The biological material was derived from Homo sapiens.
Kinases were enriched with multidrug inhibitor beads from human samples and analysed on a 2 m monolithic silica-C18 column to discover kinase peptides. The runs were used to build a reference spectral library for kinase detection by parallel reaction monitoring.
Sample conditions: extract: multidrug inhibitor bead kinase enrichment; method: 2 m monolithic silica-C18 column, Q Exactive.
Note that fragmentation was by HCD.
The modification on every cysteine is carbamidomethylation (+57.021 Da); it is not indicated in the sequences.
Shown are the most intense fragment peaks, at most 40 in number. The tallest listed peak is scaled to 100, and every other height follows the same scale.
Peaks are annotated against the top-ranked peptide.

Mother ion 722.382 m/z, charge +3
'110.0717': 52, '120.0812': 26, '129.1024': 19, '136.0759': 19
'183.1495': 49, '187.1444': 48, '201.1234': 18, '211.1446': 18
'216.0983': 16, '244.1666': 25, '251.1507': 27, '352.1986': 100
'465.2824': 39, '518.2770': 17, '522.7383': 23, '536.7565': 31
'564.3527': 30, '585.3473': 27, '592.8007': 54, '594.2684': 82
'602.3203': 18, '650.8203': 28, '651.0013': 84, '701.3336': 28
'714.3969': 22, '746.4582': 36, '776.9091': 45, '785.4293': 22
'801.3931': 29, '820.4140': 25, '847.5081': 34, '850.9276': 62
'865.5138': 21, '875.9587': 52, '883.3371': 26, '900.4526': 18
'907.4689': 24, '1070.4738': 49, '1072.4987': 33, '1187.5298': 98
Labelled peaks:
* 110.0717 = immonium H
* 129.1024 = y1-H2O
* 187.1444 = a2
* 201.1234 = internal VT
* 244.1666 = y2
* 251.1507 = internal IH
* 352.1986 = b3
* 465.2824 = b4
* 536.7565 = y10(2+)
* 564.3527 = b5
* 585.3473 = y5
* 594.2684 = y11(2+)
* 651.0013 = y18(3+)
* 701.3336 = y13(2+)
* 714.3969 = y6
* 746.4582 = b7-H2O
* 785.4293 = y7
* 801.3931 = y15(2+)
* 847.5081 = b8-H2O
* 850.9276 = y16(2+)
* 865.5138 = b8
* 900.4526 = y8
* 907.4689 = y17(2+)
* 1072.4987 = y10
* 1187.5298 = y11
Top hit: TIHIVTVTIN[+0.9840]GDDAENARPK
Estimated confidence: 99%
Other contenders: none found
Calculated mass: 2164.1124 Da
Matched intensity: 68%
Organism: Homo sapiens